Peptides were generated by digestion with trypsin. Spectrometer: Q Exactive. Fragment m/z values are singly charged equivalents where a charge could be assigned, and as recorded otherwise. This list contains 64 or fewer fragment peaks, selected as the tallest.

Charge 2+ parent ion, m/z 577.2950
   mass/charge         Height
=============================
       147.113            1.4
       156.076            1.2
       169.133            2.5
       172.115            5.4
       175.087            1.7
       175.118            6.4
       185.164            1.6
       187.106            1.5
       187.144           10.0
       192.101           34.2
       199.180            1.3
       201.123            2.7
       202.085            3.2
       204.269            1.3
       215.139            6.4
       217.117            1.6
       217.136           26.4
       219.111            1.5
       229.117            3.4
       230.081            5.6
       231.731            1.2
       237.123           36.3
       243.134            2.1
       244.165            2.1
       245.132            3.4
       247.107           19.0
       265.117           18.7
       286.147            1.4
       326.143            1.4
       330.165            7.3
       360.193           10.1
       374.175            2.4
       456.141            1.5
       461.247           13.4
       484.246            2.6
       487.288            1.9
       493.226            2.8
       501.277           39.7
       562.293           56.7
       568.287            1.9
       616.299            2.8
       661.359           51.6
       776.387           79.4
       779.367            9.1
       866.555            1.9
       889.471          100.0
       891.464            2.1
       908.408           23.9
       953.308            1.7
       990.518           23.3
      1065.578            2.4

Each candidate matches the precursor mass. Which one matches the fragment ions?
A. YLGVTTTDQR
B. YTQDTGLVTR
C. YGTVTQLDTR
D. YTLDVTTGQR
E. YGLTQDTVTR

Answer D: YTLDVTTGQR.

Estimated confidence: 99%
Identified fragments:
- 889.471: y8
- 776.387: y7
- 562.293: y5
- 661.359: y6
- 237.123: a2
- 990.518: y9
- 247.107: b2-H2O
- 265.117: b2
- 461.247: y4
- 187.144: internal TL-CO
- 330.165: internal TLD
- 175.118: y1
- 215.139: internal TL
- 229.117: internal LD
- 493.226: b4
- 201.123: internal VT
- 568.287: precursor-H2O(2+)
- 286.147: y2-NH3